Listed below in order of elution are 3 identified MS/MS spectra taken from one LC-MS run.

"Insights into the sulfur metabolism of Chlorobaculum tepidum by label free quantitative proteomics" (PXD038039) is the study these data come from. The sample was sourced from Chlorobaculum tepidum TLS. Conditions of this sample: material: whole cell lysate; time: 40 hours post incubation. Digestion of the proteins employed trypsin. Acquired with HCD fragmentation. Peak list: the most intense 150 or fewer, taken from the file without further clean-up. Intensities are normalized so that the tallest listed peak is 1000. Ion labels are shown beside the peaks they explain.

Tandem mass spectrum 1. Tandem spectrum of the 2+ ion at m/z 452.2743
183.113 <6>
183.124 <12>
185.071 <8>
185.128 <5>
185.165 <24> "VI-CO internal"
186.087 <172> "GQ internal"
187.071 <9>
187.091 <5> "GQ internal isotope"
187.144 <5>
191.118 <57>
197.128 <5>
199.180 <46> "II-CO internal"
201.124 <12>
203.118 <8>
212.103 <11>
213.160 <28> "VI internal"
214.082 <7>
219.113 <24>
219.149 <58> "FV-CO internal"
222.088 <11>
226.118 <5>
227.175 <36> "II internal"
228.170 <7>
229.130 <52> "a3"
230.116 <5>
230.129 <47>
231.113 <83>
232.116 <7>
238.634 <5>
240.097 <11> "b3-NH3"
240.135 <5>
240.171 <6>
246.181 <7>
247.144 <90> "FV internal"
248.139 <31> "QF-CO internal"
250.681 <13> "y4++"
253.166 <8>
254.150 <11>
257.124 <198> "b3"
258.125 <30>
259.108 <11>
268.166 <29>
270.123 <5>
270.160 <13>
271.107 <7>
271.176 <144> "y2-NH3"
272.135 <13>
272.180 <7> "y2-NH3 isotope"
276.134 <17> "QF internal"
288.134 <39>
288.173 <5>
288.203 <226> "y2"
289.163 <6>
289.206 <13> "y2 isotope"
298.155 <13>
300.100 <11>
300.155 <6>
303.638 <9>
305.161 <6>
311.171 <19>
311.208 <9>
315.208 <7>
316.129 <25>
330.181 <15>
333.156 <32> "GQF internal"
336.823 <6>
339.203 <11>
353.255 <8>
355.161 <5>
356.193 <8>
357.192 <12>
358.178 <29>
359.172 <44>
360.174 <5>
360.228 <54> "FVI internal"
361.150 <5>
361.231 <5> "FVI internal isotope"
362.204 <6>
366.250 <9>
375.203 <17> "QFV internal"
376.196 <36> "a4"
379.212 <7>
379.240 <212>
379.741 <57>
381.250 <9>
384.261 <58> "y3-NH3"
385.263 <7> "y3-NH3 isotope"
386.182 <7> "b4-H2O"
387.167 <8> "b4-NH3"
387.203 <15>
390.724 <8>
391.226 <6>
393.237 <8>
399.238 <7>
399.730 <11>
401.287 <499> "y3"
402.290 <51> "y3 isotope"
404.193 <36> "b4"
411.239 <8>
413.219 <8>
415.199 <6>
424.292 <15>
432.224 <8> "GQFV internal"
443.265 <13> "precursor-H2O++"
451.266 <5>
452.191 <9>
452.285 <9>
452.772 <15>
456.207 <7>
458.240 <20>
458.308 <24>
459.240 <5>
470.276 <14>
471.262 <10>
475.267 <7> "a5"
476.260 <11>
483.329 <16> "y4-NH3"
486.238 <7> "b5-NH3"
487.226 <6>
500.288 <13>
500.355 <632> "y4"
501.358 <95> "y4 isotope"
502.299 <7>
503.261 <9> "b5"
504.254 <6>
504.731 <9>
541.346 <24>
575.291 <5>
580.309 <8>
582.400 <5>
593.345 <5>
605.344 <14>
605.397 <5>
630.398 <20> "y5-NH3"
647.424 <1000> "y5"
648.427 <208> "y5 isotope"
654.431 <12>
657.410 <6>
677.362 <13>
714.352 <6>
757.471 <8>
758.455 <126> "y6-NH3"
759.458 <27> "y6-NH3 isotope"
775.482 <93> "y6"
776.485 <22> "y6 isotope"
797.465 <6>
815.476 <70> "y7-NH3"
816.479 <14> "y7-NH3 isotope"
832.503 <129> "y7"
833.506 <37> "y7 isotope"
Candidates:
* AGQFVIIR - 99%
PTMs: none; Matched intensity: 75%; Precursor neutral mass: 902.534 Da

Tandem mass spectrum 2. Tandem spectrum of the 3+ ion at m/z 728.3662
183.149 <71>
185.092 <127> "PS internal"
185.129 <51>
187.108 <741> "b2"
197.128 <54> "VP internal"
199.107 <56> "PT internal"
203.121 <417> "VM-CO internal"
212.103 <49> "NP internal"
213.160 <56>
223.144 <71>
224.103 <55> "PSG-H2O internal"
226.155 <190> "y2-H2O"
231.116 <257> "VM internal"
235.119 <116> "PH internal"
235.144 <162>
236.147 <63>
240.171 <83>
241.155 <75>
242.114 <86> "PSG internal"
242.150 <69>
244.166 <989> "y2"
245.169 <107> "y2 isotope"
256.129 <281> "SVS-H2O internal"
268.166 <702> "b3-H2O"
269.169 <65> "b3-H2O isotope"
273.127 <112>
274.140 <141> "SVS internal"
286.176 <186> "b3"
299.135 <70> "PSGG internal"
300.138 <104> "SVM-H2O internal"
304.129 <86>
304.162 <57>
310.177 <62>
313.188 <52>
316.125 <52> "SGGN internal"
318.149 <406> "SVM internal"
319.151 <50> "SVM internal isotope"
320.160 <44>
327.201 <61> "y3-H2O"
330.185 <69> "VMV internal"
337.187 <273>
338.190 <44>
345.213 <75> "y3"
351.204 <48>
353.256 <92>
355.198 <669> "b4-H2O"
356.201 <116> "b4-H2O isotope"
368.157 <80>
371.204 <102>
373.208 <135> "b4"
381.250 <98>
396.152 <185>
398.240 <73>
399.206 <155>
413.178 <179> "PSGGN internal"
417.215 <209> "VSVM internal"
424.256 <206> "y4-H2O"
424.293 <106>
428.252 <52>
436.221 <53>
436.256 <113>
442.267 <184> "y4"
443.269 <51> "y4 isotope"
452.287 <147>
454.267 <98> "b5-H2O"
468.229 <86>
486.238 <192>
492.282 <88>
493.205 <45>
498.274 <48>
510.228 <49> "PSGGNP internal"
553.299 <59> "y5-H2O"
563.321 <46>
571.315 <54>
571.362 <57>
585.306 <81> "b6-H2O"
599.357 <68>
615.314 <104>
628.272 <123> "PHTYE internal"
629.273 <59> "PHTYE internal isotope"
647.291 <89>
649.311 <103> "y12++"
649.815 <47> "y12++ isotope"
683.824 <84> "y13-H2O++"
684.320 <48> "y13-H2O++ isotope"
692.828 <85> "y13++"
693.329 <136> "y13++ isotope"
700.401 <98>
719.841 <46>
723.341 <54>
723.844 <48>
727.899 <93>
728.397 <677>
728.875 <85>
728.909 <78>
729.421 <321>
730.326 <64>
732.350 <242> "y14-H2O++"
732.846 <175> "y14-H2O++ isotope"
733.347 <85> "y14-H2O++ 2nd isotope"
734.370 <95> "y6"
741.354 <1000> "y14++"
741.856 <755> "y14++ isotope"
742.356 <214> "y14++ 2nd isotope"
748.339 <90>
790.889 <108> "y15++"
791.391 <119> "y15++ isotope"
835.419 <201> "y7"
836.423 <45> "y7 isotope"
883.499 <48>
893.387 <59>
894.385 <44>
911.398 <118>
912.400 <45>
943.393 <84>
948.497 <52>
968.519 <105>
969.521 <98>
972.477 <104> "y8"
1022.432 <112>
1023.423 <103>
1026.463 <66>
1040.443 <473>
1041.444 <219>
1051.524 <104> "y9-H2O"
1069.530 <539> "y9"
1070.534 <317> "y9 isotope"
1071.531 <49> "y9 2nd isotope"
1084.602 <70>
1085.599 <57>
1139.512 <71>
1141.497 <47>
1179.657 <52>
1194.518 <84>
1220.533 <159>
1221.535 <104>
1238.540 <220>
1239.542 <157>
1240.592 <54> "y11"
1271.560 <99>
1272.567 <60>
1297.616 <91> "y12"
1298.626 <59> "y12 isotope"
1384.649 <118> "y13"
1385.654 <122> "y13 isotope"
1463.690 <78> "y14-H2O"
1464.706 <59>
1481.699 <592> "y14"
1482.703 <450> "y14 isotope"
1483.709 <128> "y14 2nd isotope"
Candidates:
* VSVSVMVPSGGNPHTYEPTPK - 99%
PTMs: none; Matched intensity: 63%; Precursor neutral mass: 2182.077 Da

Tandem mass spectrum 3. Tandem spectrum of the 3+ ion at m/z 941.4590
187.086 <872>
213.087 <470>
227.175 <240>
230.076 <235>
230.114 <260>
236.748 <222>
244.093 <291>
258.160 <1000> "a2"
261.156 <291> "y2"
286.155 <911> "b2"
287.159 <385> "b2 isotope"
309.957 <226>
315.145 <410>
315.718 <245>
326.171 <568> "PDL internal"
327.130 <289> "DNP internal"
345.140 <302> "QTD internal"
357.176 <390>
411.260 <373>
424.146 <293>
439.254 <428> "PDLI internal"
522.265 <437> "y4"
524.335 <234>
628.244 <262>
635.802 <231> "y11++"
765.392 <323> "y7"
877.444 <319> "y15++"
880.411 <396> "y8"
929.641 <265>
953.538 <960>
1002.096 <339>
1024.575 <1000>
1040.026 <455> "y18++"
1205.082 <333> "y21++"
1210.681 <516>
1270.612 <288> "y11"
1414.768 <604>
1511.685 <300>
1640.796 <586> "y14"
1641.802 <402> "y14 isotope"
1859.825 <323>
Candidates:
* VWQTDNPDLIIQEFKDDATAFNNK - 90%
PTMs: none; Matched intensity: 46%; Precursor neutral mass: 2821.355 Da